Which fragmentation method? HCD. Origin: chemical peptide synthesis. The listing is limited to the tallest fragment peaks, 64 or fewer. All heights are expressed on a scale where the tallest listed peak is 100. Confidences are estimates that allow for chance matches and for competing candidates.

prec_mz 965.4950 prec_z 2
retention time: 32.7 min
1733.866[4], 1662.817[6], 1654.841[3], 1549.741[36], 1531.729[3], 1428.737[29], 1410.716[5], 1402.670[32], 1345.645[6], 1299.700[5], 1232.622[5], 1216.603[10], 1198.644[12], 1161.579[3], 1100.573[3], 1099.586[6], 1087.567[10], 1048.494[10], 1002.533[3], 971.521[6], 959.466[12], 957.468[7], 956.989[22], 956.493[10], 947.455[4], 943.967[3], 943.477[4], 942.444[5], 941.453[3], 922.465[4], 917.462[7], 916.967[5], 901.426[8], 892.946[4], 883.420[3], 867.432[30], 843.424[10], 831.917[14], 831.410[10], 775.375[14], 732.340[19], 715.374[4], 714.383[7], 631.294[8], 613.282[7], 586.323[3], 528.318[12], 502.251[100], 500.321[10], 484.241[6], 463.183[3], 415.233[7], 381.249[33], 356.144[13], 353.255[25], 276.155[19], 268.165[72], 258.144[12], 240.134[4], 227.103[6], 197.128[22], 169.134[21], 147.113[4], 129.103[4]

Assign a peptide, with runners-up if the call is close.
PVAIFGEEKQVTEPEEK
Certainty: firm
Lower-ranked matches: -

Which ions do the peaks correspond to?
147.113 (y1), 276.155 (y2), 502.251 (y4), 631.294 (y5), 732.340 (y6), 831.410 (y7), 959.466 (y8), 1087.567 (y9), 1216.603 (y10), 1345.645 (y11), 1402.670 (y12), 1549.741 (y13), 775.375 (y13^2+), 1662.817 (y14), 831.917 (y14^2+), 1733.866 (y15), 867.432 (y15^2+), 916.967 (y16^2+), 197.128 (b2), 268.165 (b3), 381.249 (b4), 528.318 (b5), 714.383 (b7), 843.424 (b8), 971.521 (b9), 1099.586 (b10), 1198.644 (b11), 1299.700 (b12), 1428.737 (b13), 1654.841 (b15), 129.103 (y1-H2O), 258.144 (y2-H2O), 484.241 (y4-H2O), 613.282 (y5-H2O), 941.453 (y8-H2O), 942.444 (y8-NH3), 1531.729 (y13-H2O), 1410.716 (b13-H2O), 169.134 (a2), 353.255 (a4), 500.321 (a5), 956.493 (p-H2O^2+), 956.989 (p-NH3^2+), 227.103 (internal-EP), 356.144 (internal-EPE), 463.183 (internal-FGEE), 917.462 (y16^2+ M+1)